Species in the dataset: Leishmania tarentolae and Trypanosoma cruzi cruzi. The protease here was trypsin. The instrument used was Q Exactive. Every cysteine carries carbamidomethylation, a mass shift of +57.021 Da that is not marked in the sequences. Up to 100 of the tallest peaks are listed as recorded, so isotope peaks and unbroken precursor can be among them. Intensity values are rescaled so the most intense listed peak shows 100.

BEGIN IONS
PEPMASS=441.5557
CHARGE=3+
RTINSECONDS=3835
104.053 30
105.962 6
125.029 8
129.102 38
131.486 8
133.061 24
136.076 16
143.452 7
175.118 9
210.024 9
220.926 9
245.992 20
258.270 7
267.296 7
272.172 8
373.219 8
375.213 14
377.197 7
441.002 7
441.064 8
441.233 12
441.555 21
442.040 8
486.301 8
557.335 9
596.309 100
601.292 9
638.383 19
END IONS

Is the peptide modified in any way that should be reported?
No, there is none to report.

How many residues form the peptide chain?
It has 11 residues.

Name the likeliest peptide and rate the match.
MGERYEALTPR
Reliability: 0.99
Not ruled out: n/a

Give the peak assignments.
y(10)(2+): 596.309
immonium M: 104.053
p(3+): 441.555
immonium Y: 136.076
y(5): 557.335
y(1): 175.118
y(2): 272.172
y(3): 373.219
y(4): 486.301

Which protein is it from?
Putative guide RNA associated protein, GAP1 (C4B63_9g321, A0A2V2VT85, Trypanosoma cruzi), residues 155 to 165 (shared; other genes: 3).